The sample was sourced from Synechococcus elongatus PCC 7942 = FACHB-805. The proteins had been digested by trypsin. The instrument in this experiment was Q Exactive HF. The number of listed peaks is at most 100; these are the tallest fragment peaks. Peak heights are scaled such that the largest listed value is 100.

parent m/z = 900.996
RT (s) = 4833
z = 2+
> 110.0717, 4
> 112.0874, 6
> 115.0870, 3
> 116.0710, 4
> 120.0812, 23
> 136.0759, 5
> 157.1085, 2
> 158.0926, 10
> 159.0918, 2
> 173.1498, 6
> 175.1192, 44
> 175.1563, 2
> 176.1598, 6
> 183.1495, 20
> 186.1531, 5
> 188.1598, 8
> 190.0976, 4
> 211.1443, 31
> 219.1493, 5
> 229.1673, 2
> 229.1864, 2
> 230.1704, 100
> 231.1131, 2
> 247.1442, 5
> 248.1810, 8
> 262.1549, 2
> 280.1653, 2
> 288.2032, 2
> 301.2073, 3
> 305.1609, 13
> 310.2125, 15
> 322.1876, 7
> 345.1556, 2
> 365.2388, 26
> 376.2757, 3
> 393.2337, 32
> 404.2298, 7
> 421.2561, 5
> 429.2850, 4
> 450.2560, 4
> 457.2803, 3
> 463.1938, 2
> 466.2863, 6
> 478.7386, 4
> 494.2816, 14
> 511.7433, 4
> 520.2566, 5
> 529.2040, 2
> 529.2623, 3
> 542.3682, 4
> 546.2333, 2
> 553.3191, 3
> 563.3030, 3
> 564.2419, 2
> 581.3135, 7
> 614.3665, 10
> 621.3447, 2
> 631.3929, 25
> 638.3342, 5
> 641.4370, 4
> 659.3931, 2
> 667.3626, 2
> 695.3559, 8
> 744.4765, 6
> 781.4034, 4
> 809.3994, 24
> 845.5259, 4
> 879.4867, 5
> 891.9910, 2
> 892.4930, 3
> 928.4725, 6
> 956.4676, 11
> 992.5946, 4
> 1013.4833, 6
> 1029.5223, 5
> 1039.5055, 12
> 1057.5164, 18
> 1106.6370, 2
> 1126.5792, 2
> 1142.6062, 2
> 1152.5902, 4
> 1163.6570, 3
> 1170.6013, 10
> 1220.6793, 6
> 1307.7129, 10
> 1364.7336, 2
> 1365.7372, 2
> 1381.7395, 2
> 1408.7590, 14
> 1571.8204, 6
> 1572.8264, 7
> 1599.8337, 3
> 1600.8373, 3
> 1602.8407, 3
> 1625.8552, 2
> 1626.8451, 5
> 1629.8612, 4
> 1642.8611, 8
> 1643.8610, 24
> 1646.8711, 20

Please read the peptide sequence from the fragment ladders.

Taking the precursor at m/z 900.996 with its charge of 2+, we get a neutral mass of 1799.977 Da.

Reading from the C-terminal end, the y series starts at water plus a proton (19.018):
y1 175.1192: +156.1014 = R
y2 322.1876: +147.0684 = F
y3 421.2561: +99.0685 = V
y5 631.3929: +210.1368 = a mass that would fit L/I + P
y6 744.4765: +113.0836 = L/I
y7 845.5259: +101.0494 = T
y8 992.5946: +147.0687 = F
y9 1106.6370: +114.0424 = N
y10 1163.6570: +57.0200 = G
y11 1220.6793: +57.0223 = G
y12 1307.7129: +87.0336 = S
y13 1408.7590: +101.0461 = T
Step from the final y ion to the whole peptide (MH+): 392.23 = Y with the terminal +229.16

From the N-terminus, the b series, with one proton (1.007) as its origin:
b1 393.2337: +392.2264 = Y with the terminal +229.16
b2 494.2816: +101.0479 = T
b3 581.3135: +87.0319 = S
b4 638.3342: +57.0207 = G
b5 695.3559: +57.0217 = G
b6 809.3994: +114.0435 = N
b7 956.4676: +147.0682 = F
b8 1057.5164: +101.0488 = T
b9 1170.6013: +113.0849 = L/I

Combined: (tmt)-YTSGGNFTL(210.1368 Da)VFR. These steps give only the mass of each gap. L = Leu or Ile.

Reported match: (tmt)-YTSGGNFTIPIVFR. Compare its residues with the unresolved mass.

Gap 210.1368 -> PI (210.137)
The peptide's calculated mass is 1799.977 Da.

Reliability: confident, 99%
Peak identities: 112.0874 imm R-NH3 | 120.0812 imm F | 136.0759 imm Y | 157.1085 y1-H2O | 158.0926 y1-NH3 | 175.1192 y1 | 183.1495 IP-CO internal | 211.1443 IP internal | 219.1493 VF-CO internal | 230.1704 intact tag | 247.1442 VF internal | 305.1609 y2-NH3 | 310.2125 PIV internal | 322.1876 y2 | 365.2388 a1 | 393.2337 b1 | 404.2298 y3-NH3 | 421.2561 y3 | 457.2803 PIVF internal | 466.2863 a2 | 494.2816 b2 | 553.3191 a3 | 563.3030 b3-H2O | 581.3135 b3 | 614.3665 y5-NH3 | 631.3929 y5 | 638.3342 b4 | 667.3626 a5 | 695.3559 b5 | 744.4765 y6 | 781.4034 a6 | 809.3994 b6 | 845.5259 y7 | 891.9910 p-H2O++ | 892.4930 p-H2O++ M+1 | 928.4725 a7 | 956.4676 b7 | 992.5946 y8 | 1029.5223 a8 | 1039.5055 b8-H2O | 1057.5164 b8 | 1106.6370 y9 | 1142.6062 a9 | 1152.5902 b9-H2O | 1163.6570 y10 | 1170.6013 b9 | 1220.6793 y11 | 1307.7129 y12 | 1408.7590 y13